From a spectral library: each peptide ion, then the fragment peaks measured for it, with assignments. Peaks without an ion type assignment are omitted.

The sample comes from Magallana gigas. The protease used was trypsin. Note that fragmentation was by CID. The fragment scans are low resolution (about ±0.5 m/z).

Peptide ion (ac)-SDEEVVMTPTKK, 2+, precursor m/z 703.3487
	245.13;15 (b2)
	374.17;33 (b3)
	375.10;6 (b3+i)
	455.37;9 (y4-18)
	473.37;49 (y4)
	474.40;9 (y4+i)
	485.23;14 (b4-18)
	503.17;73 (b4)
	504.15;16 (b4+i)
	556.42;11 (y5-18)
	574.38;49 (y5)
	575.37;12 (y5+i)
	581.53;19 (y10^2)
	584.32;12 (b5-18)
	602.29;99 (b5)
	603.29;23 (b5+i)
	683.45;6 (b6-18)
	687.48;25 (y6-18)
	694.16;86 (prec-18^2)
	804.51;100 (y7)
	805.54;33 (y7+i)
	832.30;15 (b7)
	903.59;49 (y8)
	904.59;19 (y8+i)
	933.38;12 (b8)
	934.39;8 (b8+i)
	1032.56;17 (y9)
	1033.57;6 (y9+i)
Estimated probability: 0.99

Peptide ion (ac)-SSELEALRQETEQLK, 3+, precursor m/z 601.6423
	346.24;25 (b3)
	459.29;29 (b4)
	464.88;72 (b8^2)
	516.35;93 (y8^2)
	558.67;100 (y14^3)
	572.98;52 (y9^2)
	588.34;33 (b5)
	618.36;35 (y5)
	619.34;16 (y5+i)
	659.37;25 (b6)
	673.03;90 (y11^2)
	729.41;69 (y12^2 or y6-18)
	747.46;17 (y6)
	772.40;59 (b7 or b13^2)
	875.43;50 (y7)
	928.48;20 (b8)
Estimated probability: 0.99

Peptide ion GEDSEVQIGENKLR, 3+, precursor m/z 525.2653
	187.04;5 (b2)
	302.17;2 (b3)
	479.45;5 (y8^2)
	513.50;13 (y4-17 or b10-18^2)
	593.45;6 (y10^2)
	637.06;16 (y11^2)
	641.45;4 (y5-18)
	642.48;1 (y5-18+i)
	685.61;11 (y12-18^2)
	694.59;100 (y12^2)
Estimated probability: 0.99

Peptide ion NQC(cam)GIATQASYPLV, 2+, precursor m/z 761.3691
	328.32;33 (y3)
	491.28;8 (y4)
	560.29;11 (y5-18)
	573.15;18 (b5)
	574.08;7 (b5+i)
	644.39;14 (b6)
	649.29;7 (y6)
	752.58;93 (prec-18^2)
	873.40;19 (b8)
	874.40;9 (b8+i)
	878.42;19 (y8)
	879.53;9 (y8+i)
	944.43;13 (b9)
	949.49;24 (y9)
	950.51;17 (y9+i)
	1031.43;16 (b10)
	1032.46;7 (b10+i)
	1176.48;13 (b11-18)
	1177.48;17 (b11-17)
	1194.51;100 (b11)
	1195.54;82 (b11+i)
	1262.52;7 (y12-17)
	1279.68;6 (y12)
Estimated probability: 0.99